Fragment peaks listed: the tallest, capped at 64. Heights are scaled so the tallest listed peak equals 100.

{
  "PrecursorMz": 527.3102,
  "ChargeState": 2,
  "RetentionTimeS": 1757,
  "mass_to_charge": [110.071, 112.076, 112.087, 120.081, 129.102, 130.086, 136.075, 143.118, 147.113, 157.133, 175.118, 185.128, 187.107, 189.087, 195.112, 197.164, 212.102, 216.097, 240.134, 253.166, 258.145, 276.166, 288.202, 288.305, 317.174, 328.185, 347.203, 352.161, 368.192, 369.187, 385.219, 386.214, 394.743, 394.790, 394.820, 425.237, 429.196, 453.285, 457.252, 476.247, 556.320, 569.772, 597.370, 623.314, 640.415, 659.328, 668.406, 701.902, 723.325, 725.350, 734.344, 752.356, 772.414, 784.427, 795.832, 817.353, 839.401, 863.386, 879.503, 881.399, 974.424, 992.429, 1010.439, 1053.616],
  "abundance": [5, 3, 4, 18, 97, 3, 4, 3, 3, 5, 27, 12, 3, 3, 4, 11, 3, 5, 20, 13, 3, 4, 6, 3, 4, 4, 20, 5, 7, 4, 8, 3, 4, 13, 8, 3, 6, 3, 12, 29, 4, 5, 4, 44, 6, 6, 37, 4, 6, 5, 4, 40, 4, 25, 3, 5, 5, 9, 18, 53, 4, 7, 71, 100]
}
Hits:
- LRDLVAPNR | 99%
PTMs: none | Cleavages seen: 6 of 8 | Order taken from the database: L1-R2, P7-N8
Peak identities: imm. R-NH3 112.087; y1 175.118; b2-NH3 253.166; b3-NH3 368.192; y3-NH3 369.187; b3 385.219; y3 386.214; y4 457.252; y5 556.320; b5 597.370; a6 640.415; b6 668.406; y7 784.427; b8 879.503; prec 1053.616

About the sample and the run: The specimen is from Schistosoma mansoni. The sample: material: esophageal fragment of adult worm; time: adult, 45 days after mouse infection. The digesting enzyme was trypsin. Instrument of acquisition: Q Exactive HF.